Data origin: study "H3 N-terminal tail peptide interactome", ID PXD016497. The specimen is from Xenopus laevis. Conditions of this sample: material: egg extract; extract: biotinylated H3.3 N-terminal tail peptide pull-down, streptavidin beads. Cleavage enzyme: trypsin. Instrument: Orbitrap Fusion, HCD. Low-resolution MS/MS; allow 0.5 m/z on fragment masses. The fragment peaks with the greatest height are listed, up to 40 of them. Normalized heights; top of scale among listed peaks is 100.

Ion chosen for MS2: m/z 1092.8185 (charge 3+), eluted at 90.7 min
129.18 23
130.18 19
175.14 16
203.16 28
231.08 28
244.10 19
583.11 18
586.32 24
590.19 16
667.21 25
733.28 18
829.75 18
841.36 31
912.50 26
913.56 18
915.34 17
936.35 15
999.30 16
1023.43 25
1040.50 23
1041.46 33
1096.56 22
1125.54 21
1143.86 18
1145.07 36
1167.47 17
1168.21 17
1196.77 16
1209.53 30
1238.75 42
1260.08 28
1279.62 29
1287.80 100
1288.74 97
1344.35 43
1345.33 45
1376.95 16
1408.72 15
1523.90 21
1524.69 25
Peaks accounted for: 1287.80: y21^2 | 1344.35: y22^2 | 841.36: y13-H2O^2 | 1279.62: b22-H2O^2 | 203.16: a2 | 231.08: b2 | 1023.43: y16^2 | 586.32: y4 | 129.18: y1-H2O | 1523.90: y25^2 | 1143.86: y18^2 | 915.34: y14^2 | 590.19: b5 | 1408.72: y23^2
Rank 1: TEDDELGTEELSEEELRQITEEDFYEK
P(correct): 90%
Molecular formula: C138H210N32O60
Precursor error: -0.9 ppm
Backbone bonds with an ion: 8 of 26
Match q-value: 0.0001
Species: Xenopus laevis
Measured neutral mass: 3275.434 Da